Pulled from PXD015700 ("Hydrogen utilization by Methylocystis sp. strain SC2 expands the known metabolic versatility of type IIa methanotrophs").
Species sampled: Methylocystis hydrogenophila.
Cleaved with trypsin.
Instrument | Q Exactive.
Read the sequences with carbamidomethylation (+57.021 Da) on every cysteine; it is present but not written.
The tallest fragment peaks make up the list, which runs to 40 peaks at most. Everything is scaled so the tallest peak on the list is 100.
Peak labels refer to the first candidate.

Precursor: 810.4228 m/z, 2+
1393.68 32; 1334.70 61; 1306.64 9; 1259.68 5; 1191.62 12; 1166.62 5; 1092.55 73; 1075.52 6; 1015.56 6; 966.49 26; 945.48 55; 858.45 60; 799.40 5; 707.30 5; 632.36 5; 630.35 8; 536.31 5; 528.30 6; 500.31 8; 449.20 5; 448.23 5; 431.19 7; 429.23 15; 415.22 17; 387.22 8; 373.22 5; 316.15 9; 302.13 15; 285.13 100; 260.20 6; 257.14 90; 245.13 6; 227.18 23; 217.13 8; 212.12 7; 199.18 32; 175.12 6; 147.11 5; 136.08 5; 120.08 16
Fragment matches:
m/z 120.08: immonium F
m/z 175.12: y1
m/z 199.18: a2
m/z 227.18: b2
m/z 302.13: int. SDV
m/z 316.15: int. LSD
m/z 415.22: int. LSDV
m/z 429.23: b4
m/z 448.23: y4
m/z 500.31: a5
m/z 528.30: b5
m/z 632.36: y6
m/z 858.45: y8
m/z 945.48: y9
m/z 1075.52: y10-NH3
m/z 1092.55: y10
m/z 1191.62: y11
m/z 1306.64: y12
m/z 1393.68: y13
Peptide: ILSDVFSPEAIAAMR
Estimated confidence: 0.99
Next best: none found
Chemical formula: C72H118N18O22S
Monoisotopic mass: 1618.8389 Da
Matched intensity: 52%
Bonds covered: 9 of 14
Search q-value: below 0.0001
Source protein: Alpha/beta hydrolase (F7D13_04595, A0ABX6EF88)
Order not fixed by the main ion series: P8-E9, A10-I11, A12-M14